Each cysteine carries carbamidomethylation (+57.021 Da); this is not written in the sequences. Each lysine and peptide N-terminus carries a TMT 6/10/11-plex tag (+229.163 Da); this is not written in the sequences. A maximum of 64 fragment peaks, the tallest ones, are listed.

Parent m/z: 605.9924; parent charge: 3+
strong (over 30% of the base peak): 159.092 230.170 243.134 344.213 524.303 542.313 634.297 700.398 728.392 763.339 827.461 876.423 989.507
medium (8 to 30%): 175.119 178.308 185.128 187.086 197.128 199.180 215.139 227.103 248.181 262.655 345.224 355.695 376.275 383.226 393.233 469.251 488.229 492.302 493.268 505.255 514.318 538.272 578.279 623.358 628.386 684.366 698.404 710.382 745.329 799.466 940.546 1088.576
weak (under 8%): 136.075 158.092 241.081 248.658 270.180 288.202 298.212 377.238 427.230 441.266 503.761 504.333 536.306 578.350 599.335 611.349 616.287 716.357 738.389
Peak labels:
ion	m/z
b4	728.392
y6	763.339
b5	827.461
b3	542.313
y8	989.507
y7	876.423
whole tag	230.170
y5	634.297
b1	344.213
immonium W	159.092
b3-H2O	524.303
int(LE)	243.134
a4	700.398
y4	505.255
y1	175.119
b6	940.546
b4-H2O	710.382
int(LE-CO)	215.139
y9	1088.576
y6-H2O	745.329
a3	514.318
y3	345.224
a5	799.466
y4-NH3	488.229
y2	288.202
y5-H2O	616.287
b2	441.266
y1-NH3	158.092
Sequence: NPTWVLLEECGLR - high, 99%
Mods: only the fixed ones
Formula: C78[13C]4H131N20[15N]O23S
Theoretical neutral mass: 1814.9552 Da
Share of listed intensity explained: 70%
Bonds covered: 12 of 12
Protein match: Gasdermin-D (Gsdmd, Q9D8T2)
Position in protein: 439-451
Residues whose order the peaks leave open: none

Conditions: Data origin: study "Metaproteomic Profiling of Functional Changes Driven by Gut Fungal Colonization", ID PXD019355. The sample was sourced from Mus musculus. Conditions of this sample: material: jejunal tissue. Enzyme: trypsin. Fragmentation was carried out by HCD, with Orbitrap Fusion Lumos as the instrument.